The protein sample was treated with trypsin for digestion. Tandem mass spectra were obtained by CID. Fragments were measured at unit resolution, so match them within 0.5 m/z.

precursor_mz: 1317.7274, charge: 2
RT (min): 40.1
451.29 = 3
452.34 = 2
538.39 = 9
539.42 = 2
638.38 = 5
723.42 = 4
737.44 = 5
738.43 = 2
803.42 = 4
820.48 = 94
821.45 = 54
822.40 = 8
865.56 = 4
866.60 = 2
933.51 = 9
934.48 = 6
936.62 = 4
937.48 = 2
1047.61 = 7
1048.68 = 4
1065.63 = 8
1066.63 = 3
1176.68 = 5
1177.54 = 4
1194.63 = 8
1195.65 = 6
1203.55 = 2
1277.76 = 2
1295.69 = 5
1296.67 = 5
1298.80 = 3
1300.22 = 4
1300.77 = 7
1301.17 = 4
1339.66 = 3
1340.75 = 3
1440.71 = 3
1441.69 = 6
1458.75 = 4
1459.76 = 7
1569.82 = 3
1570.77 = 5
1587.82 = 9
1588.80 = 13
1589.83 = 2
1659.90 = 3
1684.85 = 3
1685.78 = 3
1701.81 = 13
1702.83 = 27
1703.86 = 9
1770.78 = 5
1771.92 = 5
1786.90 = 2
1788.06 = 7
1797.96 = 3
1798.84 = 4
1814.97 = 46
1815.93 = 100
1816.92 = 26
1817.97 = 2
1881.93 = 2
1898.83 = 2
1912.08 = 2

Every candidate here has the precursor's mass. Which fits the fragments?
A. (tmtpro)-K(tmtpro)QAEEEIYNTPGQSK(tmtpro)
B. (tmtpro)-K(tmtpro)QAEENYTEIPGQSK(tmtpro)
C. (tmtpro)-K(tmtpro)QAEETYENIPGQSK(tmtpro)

Candidate C.

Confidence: very high, 99%
Annotation: y1 = 451.29, y2 = 538.39, y2+i = 539.42, y4 = 723.42, b1 = 737.44, b1+i = 738.43, y5-NH3 = 803.42, y5 = 820.48, y5+i = 821.45, b2 = 865.56, b2+i = 866.60, y6 = 933.51, y6+i = 934.48, b3 = 936.62, b3+i = 937.48, b4 = 1065.63, b4+i = 1066.63, b5 = 1194.63, b5+i = 1195.65, b6-H2O = 1277.76, b6 = 1295.69, y9 = 1339.66, y9+i = 1340.75, b7-NH3 = 1441.69, b7 = 1458.75, b8-NH3 = 1570.77, b8 = 1587.82, b9-NH3 = 1684.85, b9-NH3+i = 1685.78, b9 = 1701.81, b10-NH3 = 1797.96, b10-NH3+i = 1798.84, b10 = 1814.97, b11 = 1912.08